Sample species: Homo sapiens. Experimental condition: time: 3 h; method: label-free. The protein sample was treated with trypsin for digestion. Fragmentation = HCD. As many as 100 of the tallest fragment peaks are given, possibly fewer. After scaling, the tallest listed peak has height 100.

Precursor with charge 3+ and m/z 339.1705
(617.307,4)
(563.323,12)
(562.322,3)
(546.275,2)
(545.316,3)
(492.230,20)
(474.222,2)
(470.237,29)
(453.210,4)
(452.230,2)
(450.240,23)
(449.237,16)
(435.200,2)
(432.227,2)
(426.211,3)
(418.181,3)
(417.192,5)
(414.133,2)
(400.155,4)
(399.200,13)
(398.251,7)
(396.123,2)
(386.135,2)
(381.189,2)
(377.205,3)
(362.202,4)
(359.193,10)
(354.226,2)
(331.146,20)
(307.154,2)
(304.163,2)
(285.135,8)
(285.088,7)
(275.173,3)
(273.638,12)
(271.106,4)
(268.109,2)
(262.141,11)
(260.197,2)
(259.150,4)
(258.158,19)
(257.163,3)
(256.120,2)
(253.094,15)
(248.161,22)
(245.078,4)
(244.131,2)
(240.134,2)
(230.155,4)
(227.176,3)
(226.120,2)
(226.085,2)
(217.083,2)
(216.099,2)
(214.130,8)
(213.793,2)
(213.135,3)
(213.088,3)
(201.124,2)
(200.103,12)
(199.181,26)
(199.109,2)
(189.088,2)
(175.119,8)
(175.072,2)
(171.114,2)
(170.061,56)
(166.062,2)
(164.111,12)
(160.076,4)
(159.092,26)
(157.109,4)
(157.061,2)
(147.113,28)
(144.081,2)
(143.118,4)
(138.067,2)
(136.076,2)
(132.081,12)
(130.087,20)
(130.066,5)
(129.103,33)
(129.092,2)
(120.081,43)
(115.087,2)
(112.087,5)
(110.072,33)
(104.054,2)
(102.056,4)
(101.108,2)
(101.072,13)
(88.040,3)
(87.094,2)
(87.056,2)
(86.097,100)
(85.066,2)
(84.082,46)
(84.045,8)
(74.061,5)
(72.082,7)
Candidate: RTPDFHDK [very strong]
Calculated monoisotopic mass: 1014.4883 Da | Error: +1.4 ppm | From protein: Cytochrome c oxidase subunit 7B, mitochondrial (COX7B, P24311) | Neutral mass: 1014.490 Da | Order not fixed by the main ion series: R1-T2, P3-D4
Peak assignments: Imm-K-17 at 84.082, Imm-F at 120.081, y1-18 at 129.103, Imm-H at 110.072, b4 at 470.237, y1 at 147.113, y1-17 at 130.087, b2 at 258.158, y3 at 399.200, y3^2 at 200.103, y4^2 at 273.638, y2 at 262.141, Imm-R-17 at 112.087, y1^2 at 74.061, b5 at 617.307, b4-17 at 453.210, Imm-D at 88.040, b7^2 at 435.200, Imm-K at 101.108, b4-18 at 452.230, y2-18 at 244.131, y3-18 at 381.189